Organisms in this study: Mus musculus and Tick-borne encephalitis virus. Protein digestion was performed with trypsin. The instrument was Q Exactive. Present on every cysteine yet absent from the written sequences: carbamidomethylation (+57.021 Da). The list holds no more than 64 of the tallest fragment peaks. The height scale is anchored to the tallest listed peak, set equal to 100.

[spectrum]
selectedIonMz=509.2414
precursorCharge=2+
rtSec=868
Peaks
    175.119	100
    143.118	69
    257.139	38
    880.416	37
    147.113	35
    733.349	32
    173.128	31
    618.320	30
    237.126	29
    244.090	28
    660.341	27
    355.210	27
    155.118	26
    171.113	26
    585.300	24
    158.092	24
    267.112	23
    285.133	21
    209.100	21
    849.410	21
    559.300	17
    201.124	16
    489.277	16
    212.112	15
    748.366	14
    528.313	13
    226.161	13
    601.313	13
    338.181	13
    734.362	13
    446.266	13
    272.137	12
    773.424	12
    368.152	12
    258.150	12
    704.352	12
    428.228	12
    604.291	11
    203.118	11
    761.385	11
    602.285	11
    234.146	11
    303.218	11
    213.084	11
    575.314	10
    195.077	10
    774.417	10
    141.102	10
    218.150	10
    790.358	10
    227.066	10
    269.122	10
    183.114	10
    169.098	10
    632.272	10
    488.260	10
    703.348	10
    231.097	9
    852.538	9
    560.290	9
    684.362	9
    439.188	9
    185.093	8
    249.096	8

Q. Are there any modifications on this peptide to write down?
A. None.

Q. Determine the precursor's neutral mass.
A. 1016.468 Da, obtained as 2 × (m/z − 1.00728).

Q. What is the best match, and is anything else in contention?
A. HFDETVNR, probability 99%

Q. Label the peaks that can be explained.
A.
y1-NH3: 158.09
y1: 175.12
a2: 257.14
y2-NH3: 272.14
b2: 285.13
y4: 489.28
y5: 618.32
y6: 733.35
y7: 880.42

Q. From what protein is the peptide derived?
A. Dolichyl-diphosphooligosaccharide--protein glycosyltransferase subunit 1 (Rpn1, Q91YQ5, Mus musculus), residues 496 to 503.

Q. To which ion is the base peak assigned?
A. mz=175.119; ion=y1; description=the last residue (R), charge 1+

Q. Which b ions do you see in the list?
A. b2.

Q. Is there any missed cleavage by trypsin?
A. None present.